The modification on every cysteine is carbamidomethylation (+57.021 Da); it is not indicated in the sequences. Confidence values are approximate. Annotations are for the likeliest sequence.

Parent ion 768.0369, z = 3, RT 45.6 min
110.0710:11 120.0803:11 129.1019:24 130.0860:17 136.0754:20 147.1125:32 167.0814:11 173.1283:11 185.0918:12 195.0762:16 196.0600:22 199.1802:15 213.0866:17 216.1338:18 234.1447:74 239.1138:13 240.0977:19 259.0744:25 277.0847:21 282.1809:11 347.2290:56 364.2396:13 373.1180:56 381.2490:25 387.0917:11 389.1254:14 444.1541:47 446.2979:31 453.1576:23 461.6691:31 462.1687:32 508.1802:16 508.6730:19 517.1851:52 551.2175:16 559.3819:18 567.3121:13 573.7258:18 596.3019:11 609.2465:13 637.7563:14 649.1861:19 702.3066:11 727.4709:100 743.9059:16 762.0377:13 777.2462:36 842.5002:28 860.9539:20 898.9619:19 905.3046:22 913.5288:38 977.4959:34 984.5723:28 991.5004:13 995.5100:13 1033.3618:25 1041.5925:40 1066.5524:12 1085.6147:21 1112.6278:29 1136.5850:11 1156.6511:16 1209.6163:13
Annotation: none made
Potential peptides: unassigned

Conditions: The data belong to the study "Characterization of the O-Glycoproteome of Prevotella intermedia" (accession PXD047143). The sample material stems from Prevotella intermedia ATCC 25611 = DSM 20706. Prevotella intermedia was fractionated into membrane, soluble, detergent-extracted inner membrane and outer membrane vesicle samples to characterise its O-glycoproteome. Some membrane and vesicle samples were partially deglycosylated with trifluoromethanesulfonic acid. Proteins were separated by SDS-PAGE into 12 gel segments, digested and analysed by LC-MS/MS. The sample: strain: ATCC 25611. Proteins were digested with trypsin. Measurements were performed with Orbitrap Fusion Lumos as the instrument.